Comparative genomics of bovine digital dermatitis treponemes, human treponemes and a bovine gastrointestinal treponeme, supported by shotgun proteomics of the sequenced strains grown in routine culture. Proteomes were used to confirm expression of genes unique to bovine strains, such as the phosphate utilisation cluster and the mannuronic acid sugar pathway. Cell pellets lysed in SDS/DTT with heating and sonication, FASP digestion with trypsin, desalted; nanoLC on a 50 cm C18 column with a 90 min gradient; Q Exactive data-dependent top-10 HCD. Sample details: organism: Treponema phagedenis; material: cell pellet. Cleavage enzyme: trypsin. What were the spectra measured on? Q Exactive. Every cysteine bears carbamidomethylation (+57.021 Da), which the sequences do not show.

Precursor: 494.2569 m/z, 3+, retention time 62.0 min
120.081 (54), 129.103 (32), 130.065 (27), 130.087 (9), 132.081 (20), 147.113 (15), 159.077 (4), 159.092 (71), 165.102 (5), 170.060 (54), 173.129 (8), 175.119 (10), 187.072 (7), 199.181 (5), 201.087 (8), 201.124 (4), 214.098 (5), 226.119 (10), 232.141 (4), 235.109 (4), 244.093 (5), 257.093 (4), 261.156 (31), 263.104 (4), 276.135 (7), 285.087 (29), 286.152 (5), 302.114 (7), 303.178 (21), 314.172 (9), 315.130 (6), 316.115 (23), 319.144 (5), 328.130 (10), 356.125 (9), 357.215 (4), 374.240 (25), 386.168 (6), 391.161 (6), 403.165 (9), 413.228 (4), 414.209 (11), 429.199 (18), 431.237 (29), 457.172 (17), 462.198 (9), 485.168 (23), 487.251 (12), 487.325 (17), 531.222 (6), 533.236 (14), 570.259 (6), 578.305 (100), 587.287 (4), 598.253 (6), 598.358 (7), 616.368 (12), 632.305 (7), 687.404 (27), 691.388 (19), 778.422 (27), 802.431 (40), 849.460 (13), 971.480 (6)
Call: FDQAAVASIFQAGR
Estimated confidence: 99%
Elemental formula: C66H101N19O20
Precursor mass error: +1.2 ppm
Bonds covered: 12 of 13
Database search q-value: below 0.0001
Residues whose order the peaks leave open: F1-D2
Fragment ions:
  175.12 y1
  232.14 y2
  303.18 y3
  431.24 y4
  578.31 y5
  691.39 y6
  778.42 y7
  849.46 y8
  263.10 b2
  391.16 b3
  462.20 b4
  533.24 b5
  632.31 b6
  286.15 y3-NH3
  413.23 y4-H2O
  414.21 y4-NH3
  235.11 a2
  315.13 internal-DQA
  386.17 internal-DQAA
  120.08 imm(F)